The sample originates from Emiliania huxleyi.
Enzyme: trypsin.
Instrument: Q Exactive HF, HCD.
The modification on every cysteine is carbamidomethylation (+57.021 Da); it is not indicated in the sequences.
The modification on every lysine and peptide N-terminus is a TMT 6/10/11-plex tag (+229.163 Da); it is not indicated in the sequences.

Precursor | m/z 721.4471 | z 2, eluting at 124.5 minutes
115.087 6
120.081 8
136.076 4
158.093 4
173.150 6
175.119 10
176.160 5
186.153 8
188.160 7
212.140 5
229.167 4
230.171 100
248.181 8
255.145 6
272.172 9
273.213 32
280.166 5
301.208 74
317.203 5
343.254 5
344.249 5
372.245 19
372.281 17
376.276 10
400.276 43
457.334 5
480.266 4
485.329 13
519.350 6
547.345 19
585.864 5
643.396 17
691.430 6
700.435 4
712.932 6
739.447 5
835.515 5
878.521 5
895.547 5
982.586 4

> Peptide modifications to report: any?
No, none to report.

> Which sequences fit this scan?
* AVFPSIIGRPR	very high

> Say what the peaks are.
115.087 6 ?
120.081 8 imm. F
136.076 4 ?
158.093 4 y1-17
173.150 6 ?
175.119 10 y1
176.160 5 ?
186.153 8 ?
188.160 7 ?
212.140 5 ?
229.167 4 ?
230.171 100 tag ion
248.181 8 ?
255.145 6 y2-17
272.172 9 y2
273.213 32 a1
280.166 5 ?
301.208 74 b1
317.203 5 ?
343.254 5 ?
344.249 5 ?
372.245 19 ?
372.281 17 a2
376.276 10 ?
400.276 43 b2
457.334 5 ?
480.266 4 ?
485.329 13 ?
519.350 6 a3
547.345 19 b3
585.864 5 b9(2+)
643.396 17 ?
691.430 6 ?
700.435 4 ?
712.932 6 precursor-17(2+)
739.447 5 ?
835.515 5 ?
878.521 5 y8-17
895.547 5 y8
982.586 4 ?

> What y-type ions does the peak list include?
y1, y2 and y8.

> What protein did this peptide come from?
Actin/actin-like protein alternative (ACT-1, R1FBF9), residues 30 to 40; number of other genes with the same peptide: 12.